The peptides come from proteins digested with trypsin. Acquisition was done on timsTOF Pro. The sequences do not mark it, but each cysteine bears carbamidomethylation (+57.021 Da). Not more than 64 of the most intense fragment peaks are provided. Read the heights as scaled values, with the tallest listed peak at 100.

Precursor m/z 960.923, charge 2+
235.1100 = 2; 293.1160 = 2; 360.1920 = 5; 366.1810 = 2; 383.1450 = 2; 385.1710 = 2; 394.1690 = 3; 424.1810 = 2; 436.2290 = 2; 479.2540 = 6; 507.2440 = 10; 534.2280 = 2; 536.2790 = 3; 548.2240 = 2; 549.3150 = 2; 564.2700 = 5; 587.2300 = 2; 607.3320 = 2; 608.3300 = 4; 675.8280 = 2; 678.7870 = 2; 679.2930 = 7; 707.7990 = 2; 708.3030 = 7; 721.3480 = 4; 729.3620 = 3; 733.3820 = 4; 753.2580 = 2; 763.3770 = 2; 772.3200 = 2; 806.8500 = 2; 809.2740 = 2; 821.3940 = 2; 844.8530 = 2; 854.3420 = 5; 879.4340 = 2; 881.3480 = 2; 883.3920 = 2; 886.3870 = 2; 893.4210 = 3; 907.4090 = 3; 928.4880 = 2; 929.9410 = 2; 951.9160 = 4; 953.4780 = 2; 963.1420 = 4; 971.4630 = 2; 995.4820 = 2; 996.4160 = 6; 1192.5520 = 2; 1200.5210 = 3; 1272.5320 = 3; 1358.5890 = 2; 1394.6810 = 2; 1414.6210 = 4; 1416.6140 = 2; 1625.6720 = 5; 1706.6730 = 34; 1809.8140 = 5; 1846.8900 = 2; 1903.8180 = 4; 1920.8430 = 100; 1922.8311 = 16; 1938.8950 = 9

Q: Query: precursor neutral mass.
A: A neutral mass of 1919.831 Da follows from (m/z − 1.00728) × 2.

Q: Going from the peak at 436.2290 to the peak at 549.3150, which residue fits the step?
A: The spacing comes out at 113.0860. That corresponds to leucine or isoleucine (L/I), residue mass 113.0841.

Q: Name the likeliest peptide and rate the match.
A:
1. ITYEGPTYDCN(+0.98)GIASMK [90%]

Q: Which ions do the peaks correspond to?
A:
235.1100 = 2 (none); 293.1160 = 2 (none); 360.1920 = 5 (b3-H2O); 366.1810 = 2 (none); 383.1450 = 2 (none); 385.1710 = 2 (internal EGPT); 394.1690 = 3 (none); 424.1810 = 2 (none); 436.2290 = 2 (y4); 479.2540 = 6 (a4); 507.2440 = 10 (b4); 534.2280 = 2 (none); 536.2790 = 3 (none); 548.2240 = 2 (none); 549.3150 = 2 (y5); 564.2700 = 5 (b5); 587.2300 = 2 (none); 607.3320 = 2 (none); 608.3300 = 4 (none); 675.8280 = 2 (none); 678.7870 = 2 (none); 679.2930 = 7 (y12^2); 707.7990 = 2 (y13^2); 708.3030 = 7 (none); 721.3480 = 4 (y7); 729.3620 = 3 (none); 733.3820 = 4 (none); 753.2580 = 2 (none); 763.3770 = 2 (none); 772.3200 = 2 (y14^2); 806.8500 = 2 (none); 809.2740 = 2 (none); 821.3940 = 2 (none); 844.8530 = 2 (y15-H2O^2); 854.3420 = 5 (none); 879.4340 = 2 (none); 881.3480 = 2 (none); 883.3920 = 2 (none); 886.3870 = 2 (none); 893.4210 = 3 (none); 907.4090 = 3 (b8-H2O); 928.4880 = 2 (none); 929.9410 = 2 (none); 951.9160 = 4 (precursor-H2O^2); 953.4780 = 2 (none); 963.1420 = 4 (none); 971.4630 = 2 (none); 995.4820 = 2 (none); 996.4160 = 6 (y9); 1192.5520 = 2 (none); 1200.5210 = 3 (none); 1272.5320 = 3 (none); 1358.5890 = 2 (none); 1394.6810 = 2 (none); 1414.6210 = 4 (y13); 1416.6140 = 2 (none); 1625.6720 = 5 (b15-H2O); 1706.6730 = 34 (y15); 1809.8140 = 5 (none); 1846.8900 = 2 (none); 1903.8180 = 4 (none); 1920.8430 = 100 (precursor); 1922.8311 = 16 (none); 1938.8950 = 9 (none)